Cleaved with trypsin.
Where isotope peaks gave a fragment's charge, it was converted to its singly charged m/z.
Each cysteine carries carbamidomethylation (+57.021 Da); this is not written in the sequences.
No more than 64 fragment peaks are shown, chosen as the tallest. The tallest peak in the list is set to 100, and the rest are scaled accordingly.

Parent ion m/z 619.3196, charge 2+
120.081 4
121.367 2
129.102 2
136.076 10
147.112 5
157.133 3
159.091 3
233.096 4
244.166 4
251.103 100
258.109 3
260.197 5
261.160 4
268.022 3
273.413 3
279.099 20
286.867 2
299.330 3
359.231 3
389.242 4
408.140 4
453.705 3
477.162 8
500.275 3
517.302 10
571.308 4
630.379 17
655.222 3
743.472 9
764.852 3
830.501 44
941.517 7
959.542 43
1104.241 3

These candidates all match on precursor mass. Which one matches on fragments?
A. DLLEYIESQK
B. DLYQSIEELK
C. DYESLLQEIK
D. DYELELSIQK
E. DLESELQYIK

It's C: DYESLLQEIK. The b and y ion matches total 1 for A, 3 for B, 10 for C, 5 for D and 2 for E.

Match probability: 0.99
Annotated peaks:
251.10  a2+
830.50  y7+
959.54  y8+
279.10  b2+
630.38  y5+
517.30  y4+
136.08  immonium Y
743.47  y6+
477.16  b4-H2O+
941.52  y8-H2O+
147.11  y1+
260.20  y2+
408.14  b3+
389.24  y3+
500.28  y4-NH3+
258.11  QE internal
129.10  y1-H2O+